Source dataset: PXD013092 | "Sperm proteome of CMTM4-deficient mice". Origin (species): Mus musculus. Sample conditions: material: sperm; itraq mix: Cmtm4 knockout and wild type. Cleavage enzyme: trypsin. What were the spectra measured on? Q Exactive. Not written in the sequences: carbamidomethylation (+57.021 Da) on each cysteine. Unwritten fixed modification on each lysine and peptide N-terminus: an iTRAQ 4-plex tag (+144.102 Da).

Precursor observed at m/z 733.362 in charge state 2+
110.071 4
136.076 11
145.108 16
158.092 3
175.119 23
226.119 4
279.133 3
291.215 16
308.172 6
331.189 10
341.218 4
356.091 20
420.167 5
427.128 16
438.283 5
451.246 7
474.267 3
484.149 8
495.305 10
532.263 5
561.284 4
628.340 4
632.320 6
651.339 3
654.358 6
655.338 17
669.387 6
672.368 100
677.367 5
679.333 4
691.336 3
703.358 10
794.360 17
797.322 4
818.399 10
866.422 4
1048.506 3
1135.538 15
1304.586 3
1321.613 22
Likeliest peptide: WSNFDPTGLER (high)
Modifications: only the fixed ones; Theoretical neutral mass: 1464.7119 Da; Source protein: ATPase family AAA domain-containing protein 3A (Atad3a, Q925I1); Species: Mus musculus; Measured neutral mass: 1464.709 Da
Fragment annotation: 672.368 [y6], 175.119 [y1], 655.338 [y6-NH3], 794.360 [b5], 145.108 [cleaved tag], 1135.538 [y10], 331.189 [b1], 654.358 [y6-H2O], 532.263 [b3], 679.333 [b4], 651.339 [a4], 158.092 [y1-NH3], 474.267 [y4], 1048.506 [y9]